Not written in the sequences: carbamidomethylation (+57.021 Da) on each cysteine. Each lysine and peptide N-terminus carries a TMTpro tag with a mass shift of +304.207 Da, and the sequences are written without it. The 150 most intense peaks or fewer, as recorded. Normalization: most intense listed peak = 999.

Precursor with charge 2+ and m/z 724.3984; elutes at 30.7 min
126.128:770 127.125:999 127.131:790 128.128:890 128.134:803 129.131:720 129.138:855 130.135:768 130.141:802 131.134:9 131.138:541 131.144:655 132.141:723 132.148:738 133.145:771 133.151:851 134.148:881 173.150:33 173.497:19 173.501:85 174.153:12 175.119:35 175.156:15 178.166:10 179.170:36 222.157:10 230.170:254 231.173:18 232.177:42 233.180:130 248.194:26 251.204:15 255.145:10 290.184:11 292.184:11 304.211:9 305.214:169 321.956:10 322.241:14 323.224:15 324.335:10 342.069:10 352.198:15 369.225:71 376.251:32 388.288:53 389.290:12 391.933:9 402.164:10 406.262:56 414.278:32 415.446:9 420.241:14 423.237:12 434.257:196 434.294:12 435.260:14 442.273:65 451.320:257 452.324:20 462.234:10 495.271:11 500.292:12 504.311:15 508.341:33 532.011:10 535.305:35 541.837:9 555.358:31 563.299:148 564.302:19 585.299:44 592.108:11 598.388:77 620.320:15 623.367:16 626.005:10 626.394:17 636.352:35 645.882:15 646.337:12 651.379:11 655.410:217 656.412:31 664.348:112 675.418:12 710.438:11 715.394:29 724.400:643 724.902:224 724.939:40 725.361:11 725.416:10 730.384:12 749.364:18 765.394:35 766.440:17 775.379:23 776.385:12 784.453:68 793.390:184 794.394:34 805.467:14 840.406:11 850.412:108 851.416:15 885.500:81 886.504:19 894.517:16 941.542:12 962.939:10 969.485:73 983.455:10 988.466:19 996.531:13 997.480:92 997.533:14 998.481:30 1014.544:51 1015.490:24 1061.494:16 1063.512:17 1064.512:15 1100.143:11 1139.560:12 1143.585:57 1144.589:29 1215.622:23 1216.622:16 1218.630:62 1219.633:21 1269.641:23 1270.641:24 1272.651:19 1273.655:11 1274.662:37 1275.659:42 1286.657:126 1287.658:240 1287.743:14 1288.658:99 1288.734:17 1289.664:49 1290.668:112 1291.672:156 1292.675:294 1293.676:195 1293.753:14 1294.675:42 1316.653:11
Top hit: EETEGFK (99%)
Formula: C52[13C]14H104N10[15N]4O21; Calculated monoisotopic mass: 1446.7852 Da; Intensity explained: 82%; Protein: Parafibromin (Cdc73, Q4V8C8); Taxon: Rattus norvegicus; Neutral mass: 1446.782 Da
Identified fragments: 126.128 reporter, 127.125 reporter, 127.131 reporter, 128.128 reporter, 128.134 reporter, 129.131 reporter, 129.138 reporter, 130.135 reporter, 130.141 reporter, 131.134 reporter, 131.138 reporter, 131.144 reporter, 132.141 reporter, 132.148 reporter, 133.145 reporter, 133.151 reporter, 134.148 reporter, 305.214 tag ion, 406.262 a1, 434.257 b1, 434.294 y1-NH3, 435.260 b1 M+1, 451.320 y1, 452.324 y1 M+1, 535.305 a2, 563.299 b2, 564.302 b2 M+1, 598.388 y2, 636.352 a3, 646.337 b3-H2O, 655.410 y3, 656.412 y3 M+1, 664.348 b3, 715.394 prec-H2O 2+, 724.400 prec 2+, 724.902 prec 2+ M+1, 765.394 a4, 766.440 y4-H2O, 775.379 b4-H2O, 776.385 b4-H2O M+1, 784.453 y4, 793.390 b4, 794.394 b4 M+1, 850.412 b5, 851.416 b5 M+1, 885.500 y5, 886.504 y5 M+1, 969.485 a6, 996.531 y6-H2O, 997.480 b6, 997.533 y6-H2O M+1, 998.481 b6 M+1, 1014.544 y6

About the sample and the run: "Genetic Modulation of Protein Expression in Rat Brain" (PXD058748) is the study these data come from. Sample species: Rattus norvegicus. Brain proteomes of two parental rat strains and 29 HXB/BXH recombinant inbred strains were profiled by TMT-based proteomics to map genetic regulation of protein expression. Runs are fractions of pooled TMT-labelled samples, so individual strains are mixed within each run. The sample: material: whole brain. Digestion enzyme: trypsin. Fragmentation: HCD; instrument: Orbitrap Fusion.